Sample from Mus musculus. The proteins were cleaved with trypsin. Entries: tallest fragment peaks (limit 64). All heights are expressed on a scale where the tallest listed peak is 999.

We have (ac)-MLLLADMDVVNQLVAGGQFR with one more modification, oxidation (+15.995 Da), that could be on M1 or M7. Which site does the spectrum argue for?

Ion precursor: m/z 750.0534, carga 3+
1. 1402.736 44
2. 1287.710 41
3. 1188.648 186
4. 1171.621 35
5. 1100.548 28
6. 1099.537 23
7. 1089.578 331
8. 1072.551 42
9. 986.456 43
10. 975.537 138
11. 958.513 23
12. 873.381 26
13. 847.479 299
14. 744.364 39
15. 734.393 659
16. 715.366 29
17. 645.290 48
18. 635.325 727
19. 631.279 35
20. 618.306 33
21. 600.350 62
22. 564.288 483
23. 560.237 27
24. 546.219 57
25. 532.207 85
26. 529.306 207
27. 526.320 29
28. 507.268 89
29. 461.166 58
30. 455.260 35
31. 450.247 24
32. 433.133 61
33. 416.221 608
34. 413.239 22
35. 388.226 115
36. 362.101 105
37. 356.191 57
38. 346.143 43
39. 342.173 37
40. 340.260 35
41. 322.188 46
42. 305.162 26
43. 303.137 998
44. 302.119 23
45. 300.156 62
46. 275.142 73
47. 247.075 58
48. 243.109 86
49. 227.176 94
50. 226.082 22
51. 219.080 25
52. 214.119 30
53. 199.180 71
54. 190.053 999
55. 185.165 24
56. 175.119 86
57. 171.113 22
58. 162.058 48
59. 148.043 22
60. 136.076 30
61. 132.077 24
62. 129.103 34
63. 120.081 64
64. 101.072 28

So it is M1: (ac)-M(ox)LLLADMDVVNQLVAGGQFR. The modification must be on M1, not on M7, to fit b(1) at 190.053, b(2) at 303.137 and b(3) at 416.221.

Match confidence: 99%
Peak labels: {"b(1)": 190.05, "b(2)": 303.14, "y(6)": 635.33, "y(7)": 734.39, "b(3)": 416.22, "y(5)": 564.29, "y(10)": 1089.58, "y(8)": 847.48, "b(4)": 529.31, "y(11)": 1188.65, "y(9)": 975.54, "a(3)": 388.23, "internal-DMD": 362.10, "internal-LL": 227.18, "y(4)": 507.27, "y(1)": 175.12, "internal-NQ": 243.11, "a(2)": 275.14, "internal-LL-CO": 199.18, "imm. F": 120.08, "internal-LAD": 300.16, "internal-DMDV": 461.17, "internal-DM": 247.08, "internal-NQL": 356.19, "a(1)": 162.06, "y(2)": 322.19, "y(13)": 1402.74, "internal-MDV": 346.14, "y(10)-NH3": 1072.55, "y(12)": 1287.71, "y(11)-NH3": 1171.62, "internal-LLL": 340.26, "internal-VNQL": 455.26, "internal-VN": 214.12, "b(6)": 715.37, "imm. Q": 101.07, "y(2)-NH3": 305.16, "internal-DM-CO": 219.08, "y(3)": 450.25, "y(9)-NH3": 958.51, "internal-VA": 171.11, "internal-LLAD": 413.24}